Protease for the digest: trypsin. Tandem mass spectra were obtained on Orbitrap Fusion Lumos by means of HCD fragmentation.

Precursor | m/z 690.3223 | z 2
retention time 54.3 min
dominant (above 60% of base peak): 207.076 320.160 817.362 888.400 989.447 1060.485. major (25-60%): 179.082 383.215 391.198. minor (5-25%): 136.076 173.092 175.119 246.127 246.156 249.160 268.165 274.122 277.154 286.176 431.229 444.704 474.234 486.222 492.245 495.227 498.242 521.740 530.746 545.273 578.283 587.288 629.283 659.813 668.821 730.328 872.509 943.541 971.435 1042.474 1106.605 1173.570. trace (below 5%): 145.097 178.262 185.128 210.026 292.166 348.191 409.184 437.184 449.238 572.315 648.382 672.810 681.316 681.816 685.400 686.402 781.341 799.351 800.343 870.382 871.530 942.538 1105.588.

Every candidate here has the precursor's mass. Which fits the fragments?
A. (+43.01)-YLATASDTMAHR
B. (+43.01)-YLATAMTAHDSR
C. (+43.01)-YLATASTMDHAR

The peptide is (+43.01)-YLATASTMDHAR (C). Matched b and y ions by option: 17 for A, 15 for B and 20 for C.

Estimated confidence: 90%
Peak labels:
mz,ion
136.08,Imm-Y
145.10,int(AT-CO)
173.09,int(AT)
175.12,y1
179.08,a1
185.13,int(LA)
207.08,b1
246.16,y2
268.17,int(LAT-H2O)
286.18,int(LAT)
292.17,a2
320.16,b2
383.22,y3
391.20,b3
409.18,y7^2+
444.70,y8^2+
474.23,b4-H2O
486.22,y9-H2O^2+
492.25,b4
495.23,y9^2+
498.24,y4
521.74,y10-H2O^2+
530.75,y10^2+
545.27,b5-H2O
578.28,y11-H2O^2+
587.29,y11^2+
629.28,y5
681.32,p-H2O^2+
681.82,p-NH3^2+
730.33,y6
799.35,y7-H2O
800.34,y7-NH3
817.36,y7
870.38,y8-H2O
888.40,y8
971.44,y9-H2O
989.45,y9
1042.47,y10-H2O
1060.49,y10
1173.57,y11